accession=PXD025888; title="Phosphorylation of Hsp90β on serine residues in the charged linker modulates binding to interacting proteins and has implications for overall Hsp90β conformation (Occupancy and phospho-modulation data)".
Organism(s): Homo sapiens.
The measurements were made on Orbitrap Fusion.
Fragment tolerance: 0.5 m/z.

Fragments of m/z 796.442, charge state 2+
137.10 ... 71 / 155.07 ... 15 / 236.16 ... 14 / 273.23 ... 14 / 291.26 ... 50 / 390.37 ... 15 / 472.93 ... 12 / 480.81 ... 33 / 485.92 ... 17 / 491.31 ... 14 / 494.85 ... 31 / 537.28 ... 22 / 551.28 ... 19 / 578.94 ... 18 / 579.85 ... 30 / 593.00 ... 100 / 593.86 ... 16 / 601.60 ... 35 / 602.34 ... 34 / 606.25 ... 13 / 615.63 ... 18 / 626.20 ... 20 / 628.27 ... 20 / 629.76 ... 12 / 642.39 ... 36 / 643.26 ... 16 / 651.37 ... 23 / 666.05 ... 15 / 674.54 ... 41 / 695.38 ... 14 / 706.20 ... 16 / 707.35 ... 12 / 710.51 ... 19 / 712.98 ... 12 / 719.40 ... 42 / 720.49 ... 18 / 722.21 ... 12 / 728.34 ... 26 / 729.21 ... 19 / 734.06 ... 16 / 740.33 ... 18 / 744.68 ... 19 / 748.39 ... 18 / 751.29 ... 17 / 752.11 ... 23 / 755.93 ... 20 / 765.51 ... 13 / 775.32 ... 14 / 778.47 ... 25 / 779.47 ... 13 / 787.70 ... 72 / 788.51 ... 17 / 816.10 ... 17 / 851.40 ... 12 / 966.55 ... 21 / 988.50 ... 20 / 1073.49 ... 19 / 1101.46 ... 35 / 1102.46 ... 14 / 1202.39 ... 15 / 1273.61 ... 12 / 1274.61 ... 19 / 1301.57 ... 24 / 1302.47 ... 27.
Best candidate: EDSQR(+10)PGAHLTVK(+8)K(+8) [firm, 99%]
Modified residues: a heavy SILAC label on R5, a heavy SILAC label on K13 and a heavy SILAC label on K14
Formula: C48[13C]18H112N14[15N]8O22
Matched intensity: 39%
Neutral mass: 1590.869 Da
Identified fragments: 137.10: y_1-H2O; 155.07: y_1; 273.23: y_2-H2O; 291.26: y_2; 390.37: y_3; 491.31: y_4; 494.85: b_9++; 626.20: b_5; 674.54: y_12++; 706.20: b_6-NH3; 719.40: b_13++; 787.70: parent-H2O++; 851.40: b_8; 966.55: y_9; 988.50: b_9; 1073.49: a_10; 1101.46: b_10; 1102.46: b_10 iso1; 1202.39: b_11; 1273.61: a_12; 1301.57: b_12